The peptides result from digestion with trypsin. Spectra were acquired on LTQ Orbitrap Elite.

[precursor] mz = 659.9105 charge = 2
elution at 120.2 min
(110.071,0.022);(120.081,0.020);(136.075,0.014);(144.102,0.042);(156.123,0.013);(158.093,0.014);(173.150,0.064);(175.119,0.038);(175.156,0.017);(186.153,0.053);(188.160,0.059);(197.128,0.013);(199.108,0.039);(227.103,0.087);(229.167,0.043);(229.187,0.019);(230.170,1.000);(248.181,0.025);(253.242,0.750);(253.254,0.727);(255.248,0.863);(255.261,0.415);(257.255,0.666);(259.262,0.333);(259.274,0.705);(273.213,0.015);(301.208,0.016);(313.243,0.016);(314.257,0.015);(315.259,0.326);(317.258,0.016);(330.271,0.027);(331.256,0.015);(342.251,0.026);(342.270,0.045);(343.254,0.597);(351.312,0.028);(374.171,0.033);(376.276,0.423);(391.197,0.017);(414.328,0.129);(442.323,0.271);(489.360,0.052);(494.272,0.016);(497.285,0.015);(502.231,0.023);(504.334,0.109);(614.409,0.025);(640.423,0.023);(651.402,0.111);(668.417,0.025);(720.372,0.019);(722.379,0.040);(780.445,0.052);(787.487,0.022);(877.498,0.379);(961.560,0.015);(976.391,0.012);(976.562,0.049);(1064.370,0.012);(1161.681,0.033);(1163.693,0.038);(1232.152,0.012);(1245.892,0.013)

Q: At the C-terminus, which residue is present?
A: The residue is lysine (K).

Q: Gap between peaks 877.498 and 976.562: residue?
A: A gap of 99.064 fits valine (V), residue mass 99.068.

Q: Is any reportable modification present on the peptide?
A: Yes. Mods: a TMT 6/10/11-plex tag on the N-terminus and a TMT 6/10/11-plex tag on K7.

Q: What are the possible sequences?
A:
* [+229.1629]-LVPEFQK[+229.1629] (near certain)

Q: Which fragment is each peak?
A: 230.170 (whole tag) | 343.254 (b1+) | 376.276 (y1+) | 877.498 (y5+) | 315.259 (a1+) | 442.323 (b2+) | 414.328 (a2+) | 651.402 (y3+) | 504.334 (y2+) | 780.445 (y4+) | 976.562 (y6+) | 374.171 (int PEF) | 668.417 (b4+) | 502.231 (int PEFQ) | 640.423 (a4+) | 120.081 (immonium F)

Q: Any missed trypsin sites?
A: None present.

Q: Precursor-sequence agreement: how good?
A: The calculated m/z comes out at 659.9104, for an error of +0.2 ppm.

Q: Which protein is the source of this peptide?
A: Peroxiredoxin 6, 1-Cys peroxiredoxin (MGAL_10B004040, A0A8B6FA66), residues 63 to 69.

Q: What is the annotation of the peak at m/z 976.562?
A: The peak at m/z 976.562 is assigned to y6+, which represents the last 6 residues (VPEFQK), charge 1+.